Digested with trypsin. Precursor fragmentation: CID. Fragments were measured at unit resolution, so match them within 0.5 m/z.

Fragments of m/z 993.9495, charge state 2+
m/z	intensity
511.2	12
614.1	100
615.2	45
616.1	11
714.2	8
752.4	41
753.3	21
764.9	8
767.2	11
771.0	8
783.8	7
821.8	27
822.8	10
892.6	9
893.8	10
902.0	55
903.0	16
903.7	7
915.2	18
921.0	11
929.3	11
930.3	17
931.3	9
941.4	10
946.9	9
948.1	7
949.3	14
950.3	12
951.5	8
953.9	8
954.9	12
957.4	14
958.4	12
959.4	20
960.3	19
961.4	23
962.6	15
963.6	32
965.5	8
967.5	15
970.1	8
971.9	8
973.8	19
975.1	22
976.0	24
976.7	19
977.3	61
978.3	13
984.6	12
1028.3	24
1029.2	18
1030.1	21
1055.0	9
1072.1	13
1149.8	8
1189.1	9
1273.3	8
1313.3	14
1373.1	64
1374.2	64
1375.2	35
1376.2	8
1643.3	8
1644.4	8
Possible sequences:
#1 SPC[+57.0215]PASDNKDWDPEIQK, 90%
PTMs: carbamidomethylation on C3
Mass error: +2.8 ppm
Explained intensity: 36%
Backbone bonds with an ion: 5 of 16
Neutral mass: 1985.884 Da
Interpreted peaks:
511.2	12	none
614.1	100	y5+
615.2	45	y5+ isotope
616.1	11	none
714.2	8	none
752.4	41	none
753.3	21	none
764.9	8	none
767.2	11	none
771.0	8	none
783.8	7	none
821.8	27	y14++
822.8	10	none
892.6	9	none
893.8	10	none
902.0	55	y15++
903.0	16	none
903.7	7	none
915.2	18	y7+
921.0	11	none
929.3	11	none
930.3	17	none
931.3	9	none
941.4	10	none
946.9	9	none
948.1	7	none
949.3	14	none
950.3	12	none
951.5	8	none
953.9	8	none
954.9	12	none
957.4	14	none
958.4	12	none
959.4	20	none
960.3	19	none
961.4	23	none
962.6	15	none
963.6	32	none
965.5	8	none
967.5	15	none
970.1	8	none
971.9	8	none
973.8	19	none
975.1	22	none
976.0	24	none
976.7	19	none
977.3	61	none
978.3	13	none
984.6	12	precursor-H2O++
1028.3	24	none
1029.2	18	none
1030.1	21	y8+
1055.0	9	b10-NH3+
1072.1	13	b10+
1149.8	8	none
1189.1	9	none
1273.3	8	none
1313.3	14	none
1373.1	64	b12+
1374.2	64	b12+ isotope
1375.2	35	none
1376.2	8	none
1643.3	8	none
1644.4	8	none